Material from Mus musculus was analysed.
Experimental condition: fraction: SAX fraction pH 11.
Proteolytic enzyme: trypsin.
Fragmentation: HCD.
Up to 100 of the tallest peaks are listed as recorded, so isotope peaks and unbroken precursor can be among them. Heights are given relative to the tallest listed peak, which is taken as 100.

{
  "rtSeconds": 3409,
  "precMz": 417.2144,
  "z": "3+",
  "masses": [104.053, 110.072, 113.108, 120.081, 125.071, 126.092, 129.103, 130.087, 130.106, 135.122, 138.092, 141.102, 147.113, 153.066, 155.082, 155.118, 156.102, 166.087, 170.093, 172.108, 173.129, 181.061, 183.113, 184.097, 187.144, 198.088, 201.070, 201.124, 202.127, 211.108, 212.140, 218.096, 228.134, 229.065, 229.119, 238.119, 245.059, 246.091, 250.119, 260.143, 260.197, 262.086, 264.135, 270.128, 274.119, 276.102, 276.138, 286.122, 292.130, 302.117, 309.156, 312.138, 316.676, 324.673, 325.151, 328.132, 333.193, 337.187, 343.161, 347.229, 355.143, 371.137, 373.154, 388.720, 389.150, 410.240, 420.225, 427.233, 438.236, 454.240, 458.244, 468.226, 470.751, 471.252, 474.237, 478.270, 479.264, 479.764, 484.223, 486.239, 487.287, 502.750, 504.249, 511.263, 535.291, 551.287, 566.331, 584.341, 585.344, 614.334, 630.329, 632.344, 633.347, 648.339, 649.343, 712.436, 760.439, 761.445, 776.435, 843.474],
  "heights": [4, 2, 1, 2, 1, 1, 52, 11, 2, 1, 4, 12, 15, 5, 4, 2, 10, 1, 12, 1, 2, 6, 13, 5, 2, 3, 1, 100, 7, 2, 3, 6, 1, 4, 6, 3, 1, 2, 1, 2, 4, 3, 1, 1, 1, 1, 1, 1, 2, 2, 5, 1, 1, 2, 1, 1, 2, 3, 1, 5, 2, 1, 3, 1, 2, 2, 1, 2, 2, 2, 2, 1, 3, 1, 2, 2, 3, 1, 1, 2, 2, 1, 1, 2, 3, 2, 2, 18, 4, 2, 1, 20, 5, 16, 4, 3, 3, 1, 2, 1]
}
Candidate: DLNM[+15.9949]KPGMSLK (uncertain); alternatively DLNMKPGM[+15.9949]SLK (uncertain); alternatively DLNMKP[+15.9949]GMSLK (outside chance)
These differ only in where the modification sits.
Labelled peaks for the leading candidate: 104.053 [immonium M], 129.103 [y1-H2O], 130.087 [y1-NH3], 130.106 [y1-H2O 13C], 147.113 [y1], 155.082 [int PG], 201.124 [a2], 202.127 [a2 13C], 211.108 [b2-H2O], 228.134 [int LN], 229.119 [b2], 260.197 [y2], 262.086 [int NM[+15.9949]], 276.102 [int GMS], 276.138 [int M[+15.9949]K], 286.122 [int PGM], 316.676 [y6 2+], 325.151 [b3-H2O], 343.161 [b3], 347.229 [y3], 373.154 [int PGMS], 454.240 [y8 2+], 478.270 [y4], 479.264 [y9-CH4SO 2+], 479.764 [y9-CH4SO 2+ 13C], 486.239 [int PGMSL], 502.750 [y9-NH3 2+], 511.263 [y9 2+], 535.291 [y5], 614.334 [y6-H2O], 632.344 [y6], 633.347 [y6 13C], 760.439 [y7], 761.445 [y7 13C], 843.474 [y8-CH4SO]